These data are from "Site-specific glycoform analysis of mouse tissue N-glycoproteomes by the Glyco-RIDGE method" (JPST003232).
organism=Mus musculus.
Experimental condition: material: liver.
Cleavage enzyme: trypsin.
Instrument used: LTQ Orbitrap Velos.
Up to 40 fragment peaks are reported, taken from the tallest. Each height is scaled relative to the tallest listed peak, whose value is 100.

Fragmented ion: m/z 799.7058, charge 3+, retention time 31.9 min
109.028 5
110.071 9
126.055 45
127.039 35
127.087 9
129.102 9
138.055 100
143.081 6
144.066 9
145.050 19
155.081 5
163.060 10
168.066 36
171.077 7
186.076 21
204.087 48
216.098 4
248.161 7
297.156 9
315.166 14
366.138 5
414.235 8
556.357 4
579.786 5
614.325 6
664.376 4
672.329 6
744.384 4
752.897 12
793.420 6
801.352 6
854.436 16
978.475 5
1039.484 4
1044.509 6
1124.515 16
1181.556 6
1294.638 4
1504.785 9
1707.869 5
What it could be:
1. VSQVLHEGGHN[Glycan:HexNAc2Hex3]VTK (prob. 90%)
Molecular formula: C98H161N23O46
Monoisotopic mass: 2396.0966 Da
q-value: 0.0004
Measured neutral mass: 2396.096 Da
Order not fixed by the main ion series: V1-Q3, G8-N11, T13-K14
Labelled peaks: H immonium 110.071, y1-H2O 129.102, HexNAc fragment 138.055, HexNAc fragment 144.066, HexNAc-2H2O 168.066, HexNAc-H2O 186.076, HexNAc 204.087, int SQ 216.098, y2 248.161, b3-H2O 297.156, b3 315.166, HexHexNAc 366.138, b4 414.235, b11++ 579.786, b6 664.376, Y0++ 752.897, b7 793.420, Y1++ 854.436, y9 978.475, Y0 1504.785, Y1 1707.869